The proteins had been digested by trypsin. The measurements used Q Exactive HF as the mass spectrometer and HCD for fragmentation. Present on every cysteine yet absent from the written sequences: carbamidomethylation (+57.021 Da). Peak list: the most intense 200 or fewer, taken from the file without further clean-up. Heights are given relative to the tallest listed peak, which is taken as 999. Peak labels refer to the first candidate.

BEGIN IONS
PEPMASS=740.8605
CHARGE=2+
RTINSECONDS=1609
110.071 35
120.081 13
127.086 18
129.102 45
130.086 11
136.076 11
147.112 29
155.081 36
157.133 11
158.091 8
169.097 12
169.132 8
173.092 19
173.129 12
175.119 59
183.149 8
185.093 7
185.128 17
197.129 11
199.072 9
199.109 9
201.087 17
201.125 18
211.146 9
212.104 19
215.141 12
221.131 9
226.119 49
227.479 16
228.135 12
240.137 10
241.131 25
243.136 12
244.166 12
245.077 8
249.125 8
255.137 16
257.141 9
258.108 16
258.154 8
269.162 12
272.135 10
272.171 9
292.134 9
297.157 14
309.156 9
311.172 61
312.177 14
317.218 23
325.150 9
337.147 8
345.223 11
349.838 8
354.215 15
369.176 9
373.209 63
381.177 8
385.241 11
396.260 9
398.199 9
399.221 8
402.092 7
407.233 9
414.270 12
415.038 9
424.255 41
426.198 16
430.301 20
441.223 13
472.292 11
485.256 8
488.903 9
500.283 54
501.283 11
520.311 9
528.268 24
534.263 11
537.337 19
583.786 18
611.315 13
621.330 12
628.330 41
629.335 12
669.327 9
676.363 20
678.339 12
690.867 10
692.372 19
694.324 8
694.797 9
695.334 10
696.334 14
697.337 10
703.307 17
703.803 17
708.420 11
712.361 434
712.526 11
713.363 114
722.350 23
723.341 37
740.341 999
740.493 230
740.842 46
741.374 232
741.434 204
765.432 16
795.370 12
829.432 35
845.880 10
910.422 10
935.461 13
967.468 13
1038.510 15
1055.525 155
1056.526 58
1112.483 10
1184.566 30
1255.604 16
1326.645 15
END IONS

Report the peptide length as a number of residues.
The peptide has 14 residues.

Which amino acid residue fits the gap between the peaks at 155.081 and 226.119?
The residue mass of alanine (A) is 71.037, which matches the gap of 71.038.

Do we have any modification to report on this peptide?
No.

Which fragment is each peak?
y1: 175.119
y3: 345.223
y5: 621.330
y6: 692.372
y7: 829.432
y9: 1055.525
y9²⁺: 528.268
y10: 1184.566
y11: 1255.604
y12: 1326.645
b2: 155.081
b3: 226.119
b4: 297.157
b5: 426.198
y1-NH3: 158.091
y9-NH3: 1038.510
y10-H2O²⁺: 583.786
a2: 127.086
a4: 269.162
internal-PA: 169.097
internal-AE-CO: 173.092
internal-AE: 201.087
internal-PAAE: 369.176
Imm-H: 110.071
Imm-F: 120.081
y9 iso1: 1056.526

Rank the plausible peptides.
GPAAEPEHAFEGLR - 0.99

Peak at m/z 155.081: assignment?
The ion observed at m/z 155.081 is b2. It represents the first 2 residues (GP), charge 1+.